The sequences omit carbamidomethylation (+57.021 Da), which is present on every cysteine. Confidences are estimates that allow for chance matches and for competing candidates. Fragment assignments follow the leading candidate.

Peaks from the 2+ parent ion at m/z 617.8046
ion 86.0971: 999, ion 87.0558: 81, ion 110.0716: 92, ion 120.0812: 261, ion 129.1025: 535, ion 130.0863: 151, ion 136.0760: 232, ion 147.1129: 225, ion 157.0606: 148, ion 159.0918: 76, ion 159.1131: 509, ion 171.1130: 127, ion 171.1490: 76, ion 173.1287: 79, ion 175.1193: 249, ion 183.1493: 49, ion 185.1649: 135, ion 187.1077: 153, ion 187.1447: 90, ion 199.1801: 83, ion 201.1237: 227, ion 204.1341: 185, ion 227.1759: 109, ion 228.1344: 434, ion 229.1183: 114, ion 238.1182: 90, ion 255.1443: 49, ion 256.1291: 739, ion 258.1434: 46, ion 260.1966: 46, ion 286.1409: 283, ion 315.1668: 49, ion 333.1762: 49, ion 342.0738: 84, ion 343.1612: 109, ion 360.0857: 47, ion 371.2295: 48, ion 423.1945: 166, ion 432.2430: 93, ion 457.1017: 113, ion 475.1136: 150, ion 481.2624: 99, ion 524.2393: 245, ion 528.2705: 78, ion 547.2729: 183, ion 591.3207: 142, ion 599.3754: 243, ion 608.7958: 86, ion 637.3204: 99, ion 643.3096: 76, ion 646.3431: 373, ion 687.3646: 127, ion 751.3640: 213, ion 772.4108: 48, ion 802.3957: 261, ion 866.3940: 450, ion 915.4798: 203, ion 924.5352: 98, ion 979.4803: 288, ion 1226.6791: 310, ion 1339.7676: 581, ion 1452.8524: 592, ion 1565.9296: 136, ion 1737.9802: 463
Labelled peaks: 147.1129 y1+ +K; 423.1945 y3+ +M(+15.99)E; 524.2393 y4+ +T; 637.3204 y5+ +L; 751.3640 y6+ +N; 866.3940 y7+ +D; 979.4803 y8+ +L; 157.0606 b1+ +(+27.99)-Q; 256.1291 b2+ +V; 129.1025 y1-H2O+; 130.0863 y1-NH3+; 258.1434 y2-H2O+; 687.3646 y6-CH4SO+; 802.3957 y7-CH4SO+; 915.4798 y8-CH4SO+; 238.1182 b2-H2O+; 228.1344 a2+; 608.7958 prec-H2O++; 343.1612 LDN internal; 86.0971 immonium L/I; 87.0558 immonium N
Shortlist:
#1 (+27.99)-QVLDNLTM(+15.99)EK	fairly confident, 90%
Modified residues: formylation on the N-terminus and oxidation on M8
Molecular formula: C51H87N13O20S
Calculated mass: 1233.5911 Da
Precursor mass error: +2.9 ppm
Backbone bonds with an ion: 8 of 9
Protein match: Keratin, type I cytoskeletal 9 (KRT9, P35527)
Position in protein: 262-271
Observed mass: 1233.595 Da

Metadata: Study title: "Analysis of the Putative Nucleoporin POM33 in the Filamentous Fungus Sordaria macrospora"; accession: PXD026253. The material is from Sordaria macrospora. Proteins were digested with trypsin. Acquisition instrument: Q Exactive HF. Fragment peaks have been charge-reduced to 1+ wherever their charge could be determined.